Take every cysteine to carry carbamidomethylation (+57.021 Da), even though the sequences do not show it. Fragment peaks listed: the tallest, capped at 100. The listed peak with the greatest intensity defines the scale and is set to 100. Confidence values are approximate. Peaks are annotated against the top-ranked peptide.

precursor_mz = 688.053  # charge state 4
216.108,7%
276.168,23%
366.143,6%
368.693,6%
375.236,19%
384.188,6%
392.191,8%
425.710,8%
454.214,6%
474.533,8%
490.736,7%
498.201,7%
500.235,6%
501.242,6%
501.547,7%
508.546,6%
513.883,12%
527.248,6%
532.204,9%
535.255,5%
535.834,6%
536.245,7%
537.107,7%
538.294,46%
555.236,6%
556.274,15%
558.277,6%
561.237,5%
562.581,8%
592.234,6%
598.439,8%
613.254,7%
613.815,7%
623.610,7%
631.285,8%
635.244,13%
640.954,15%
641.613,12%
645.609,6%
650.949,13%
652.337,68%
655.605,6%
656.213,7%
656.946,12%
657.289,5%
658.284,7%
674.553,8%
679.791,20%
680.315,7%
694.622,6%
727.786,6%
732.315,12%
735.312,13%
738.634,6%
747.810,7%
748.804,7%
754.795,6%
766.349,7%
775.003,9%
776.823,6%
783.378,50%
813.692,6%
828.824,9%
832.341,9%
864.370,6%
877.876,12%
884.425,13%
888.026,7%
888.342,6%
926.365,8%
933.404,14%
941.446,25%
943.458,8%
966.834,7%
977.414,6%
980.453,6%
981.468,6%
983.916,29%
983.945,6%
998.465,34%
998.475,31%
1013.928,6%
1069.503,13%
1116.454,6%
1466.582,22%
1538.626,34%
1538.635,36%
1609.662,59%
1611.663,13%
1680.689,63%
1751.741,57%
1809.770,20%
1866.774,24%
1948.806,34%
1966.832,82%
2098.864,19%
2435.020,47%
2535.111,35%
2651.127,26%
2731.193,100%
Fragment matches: b21 = 1966.832, y5 = 652.337, b17 = 1680.689, b16 = 1609.662, b18 = 1751.741, y6 = 783.378, y4 = 538.294, y25 = 2535.111, b15 = 1538.626, b21-H2O = 1948.806, y9 = 998.475, y8 = 941.446, y2 = 276.168, y3 = 375.236, b5 = 556.274, y10 = 1069.503, y7 = 884.425, y6++ = 392.191, y9-H2O++ = 490.736, y6-NH3 = 766.349, y9-H2O = 980.453, y10++ = 535.255
Top candidate: VDVNQGTTDVDSPTAAAAGGTMNYVTR, carrying a calcium ion in place of two protons (+37.947 Da) at an undetermined site 90%
Protein match: TonB-dependent receptor (CCNA_00210, A0A0H3C4Q2); Protein positions: 142-168; Taxon: Caulobacter vibrioides

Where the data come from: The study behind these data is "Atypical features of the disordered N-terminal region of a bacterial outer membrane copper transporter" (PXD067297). Taxon: Caulobacter vibrioides NA1000. Sample conditions: strain: NA1000; medium: PYE. For digestion, trypsin was used. Instrument of acquisition: timsTOF Pro.